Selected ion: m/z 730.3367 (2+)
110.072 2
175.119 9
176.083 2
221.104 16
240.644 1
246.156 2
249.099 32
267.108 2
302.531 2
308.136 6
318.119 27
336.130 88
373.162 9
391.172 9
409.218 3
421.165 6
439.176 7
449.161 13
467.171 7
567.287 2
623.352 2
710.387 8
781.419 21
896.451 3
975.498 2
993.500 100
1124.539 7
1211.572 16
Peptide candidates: {"[Gln->pyro-Glu]-QHSMPDASTIYAR": "high, 99%"}
Elemental formula: C62H94N18O21S
Theoretical neutral mass: 1458.6562 Da
Explained intensity: 92%
Backbone bonds with an ion: 10 of 12
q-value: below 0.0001
Precursor neutral mass: 1458.659 Da
Interpreted peaks:
110.072 2 H immonium
175.119 9 y_1
176.083 2 none
221.104 16 a_2
240.644 1 none
246.156 2 y_2
249.099 32 b_2
267.108 2 none
302.531 2 none
308.136 6 a_3
318.119 27 b_3-18
336.130 88 b_3
373.162 9 none
391.172 9 none
409.218 3 y_3
421.165 6 none
439.176 7 a_4
449.161 13 b_4-18
467.171 7 b_4
567.287 2 none
623.352 2 y_5
710.387 8 y_6
781.419 21 y_7
896.451 3 y_8
975.498 2 y_9-18
993.500 100 y_9
1124.539 7 y_10
1211.572 16 y_11

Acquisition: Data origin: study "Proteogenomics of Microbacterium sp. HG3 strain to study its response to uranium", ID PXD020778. The sample was obtained from Microbacterium sp. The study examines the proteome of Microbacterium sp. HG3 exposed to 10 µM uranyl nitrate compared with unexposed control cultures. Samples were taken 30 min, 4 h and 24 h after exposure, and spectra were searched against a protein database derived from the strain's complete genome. Experimental condition: strain: HG3. The protease here was trypsin. Instrument | Q Exactive HF.